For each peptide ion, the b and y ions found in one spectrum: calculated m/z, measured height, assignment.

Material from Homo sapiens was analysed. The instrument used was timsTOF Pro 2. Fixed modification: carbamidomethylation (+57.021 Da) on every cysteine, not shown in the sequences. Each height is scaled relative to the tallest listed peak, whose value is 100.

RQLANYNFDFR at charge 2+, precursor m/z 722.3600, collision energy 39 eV
322.187 [100] y2
398.251 [80] b3
469.288 [83] b4
583.331 [74] b5
860.437 [79] b7
975.432 [72] y7
1007.506 [68] b8
1122.533 [63] b9
1159.553 [19] y9
1287.612 [44] y10

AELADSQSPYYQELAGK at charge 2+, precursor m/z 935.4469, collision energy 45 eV
314.171 [58] b3
385.208 [83] b4
388.255 [56] y4
500.235 [87] b5
517.298 [68] y5
587.267 [60] b6
645.357 [100] y6
715.326 [41] b7
802.358 [63] b8
808.420 [35] y7
971.483 [41] y8
1062.474 [52] b10
1068.536 [57] y9
1155.568 [68] y10
1225.537 [52] b11
1283.627 [55] y11
1353.596 [30] b12
1370.659 [41] y12
1482.638 [47] b13
1485.686 [37] y13
1556.723 [9] y14
1595.722 [58] b14

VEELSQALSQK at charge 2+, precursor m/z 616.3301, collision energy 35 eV
229.118 [45] b2
358.161 [74] b3
362.203 [60] y3
475.287 [100] y4
546.325 [29] y5
674.383 [43] y6
686.336 [46] b6
757.373 [21] b7
761.415 [53] y7
874.499 [56] y8
1003.542 [68] y9
1132.584 [39] y10

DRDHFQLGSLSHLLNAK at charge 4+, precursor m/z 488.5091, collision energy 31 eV
218.150 [15] y2
272.135 [30] b2
332.193 [42] y3
336.148 [68] b5^2+
387.162 [61] b3
391.730 [100] y7^2+
400.178 [60] b6^2+
445.277 [53] y4
448.272 [51] y8^2+
485.230 [39] b8^2+
491.788 [61] y9^2+
520.298 [54] y10^2+
524.221 [76] b4
558.361 [38] y5
576.840 [98] y11^2+
585.289 [51] b10^2+
628.805 [88] b11^2+
671.290 [64] b5
695.420 [69] y6
697.334 [28] b12^2+
714.404 [45] y13^2+
782.452 [26] y7
799.348 [44] b6
840.447 [39] y15^2+
895.536 [12] y8
912.432 [33] b7
969.454 [11] b8
1039.589 [35] y10
1056.486 [21] b9
1152.674 [5] y11
1256.602 [29] b11

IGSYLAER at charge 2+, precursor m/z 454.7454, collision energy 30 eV
258.145 [24] b3
304.162 [26] y2
375.199 [39] y3
421.208 [24] b4
488.283 [54] y4
651.346 [69] y5
734.372 [29] b7
738.378 [61] y6
795.400 [100] y7

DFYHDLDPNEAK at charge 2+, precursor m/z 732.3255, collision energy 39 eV
218.150 [21] y2
263.103 [25] b2
347.193 [25] y3
426.166 [16] b3
461.235 [15] y4
558.288 [100] y5
563.225 [61] b4
673.315 [32] y6
678.252 [44] b5
786.399 [36] y7
791.336 [40] b6
901.426 [65] y8
906.363 [78] b7
1003.416 [19] b8
1038.485 [37] y9
1117.458 [18] b9
1201.548 [16] y10
1246.501 [16] b10
1317.538 [13] b11

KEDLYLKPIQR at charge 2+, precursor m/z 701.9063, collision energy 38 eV
373.172 [27] b3
486.256 [49] b4
513.314 [100] y4
641.409 [31] y5
649.319 [47] b5
754.493 [62] y6
762.403 [47] b6
890.498 [41] b7
917.557 [86] y7
1030.641 [31] y8
1100.635 [21] b9
1145.668 [37] y9
1274.710 [31] y10

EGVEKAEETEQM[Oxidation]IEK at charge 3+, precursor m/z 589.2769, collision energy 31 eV
397.192 [47] y6^2+
536.275 [52] y4
551.749 [66] b10^2+
615.778 [100] b11^2+
664.333 [68] y5
689.296 [59] b12^2+
743.357 [55] b7
790.380 [23] y13^2+
793.376 [89] y6
818.890 [8] y14^2+
894.424 [46] y7
1023.466 [56] y8

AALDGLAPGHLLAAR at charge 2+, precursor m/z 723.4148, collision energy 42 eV
317.193 [26] y3
371.193 [35] b4
428.214 [35] b5
430.277 [49] y4
541.298 [33] b6
543.361 [39] y5
612.335 [19] b7
680.420 [17] y6
737.442 [18] y7
834.494 [100] y8
903.468 [22] b10
905.532 [73] y9
1016.552 [11] b11
1018.616 [27] y10
1075.637 [24] y11
1129.636 [28] b12
1190.664 [36] y12
1200.674 [9] b13
1303.748 [24] y13

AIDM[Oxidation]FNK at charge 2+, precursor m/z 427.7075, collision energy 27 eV
261.156 [56] y2
408.224 [81] y3
555.260 [87] y4
594.259 [51] b5
670.286 [100] y5
783.371 [64] y6

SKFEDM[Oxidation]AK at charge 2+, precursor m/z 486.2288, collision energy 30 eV
216.134 [19] b2
363.203 [11] b3
365.185 [32] y3
480.212 [53] y4
492.245 [20] b4
607.272 [17] b5
609.255 [87] y5
754.308 [16] b6
756.323 [100] y6
825.345 [12] b7
884.418 [17] y7

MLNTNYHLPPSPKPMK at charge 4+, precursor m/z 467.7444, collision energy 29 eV
375.206 [44] y3
392.723 [100] y7^2+
441.249 [42] y8^2+
503.301 [28] y4
600.354 [20] y5
687.386 [20] y6
784.439 [12] y7
812.419 [37] y14^2+
881.491 [52] y8
987.472 [24] b8
994.575 [35] y9

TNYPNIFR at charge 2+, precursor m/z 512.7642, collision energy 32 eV
216.098 [40] b2
322.187 [41] y2
379.161 [40] b3
435.271 [17] y3
549.314 [27] y4
646.367 [100] y5
809.430 [35] y6
923.473 [31] y7

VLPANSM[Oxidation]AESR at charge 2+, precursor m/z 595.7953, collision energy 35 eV
462.231 [66] y4
609.266 [37] y5
696.298 [58] y6
810.341 [69] y7
881.378 [100] y8
978.431 [83] y9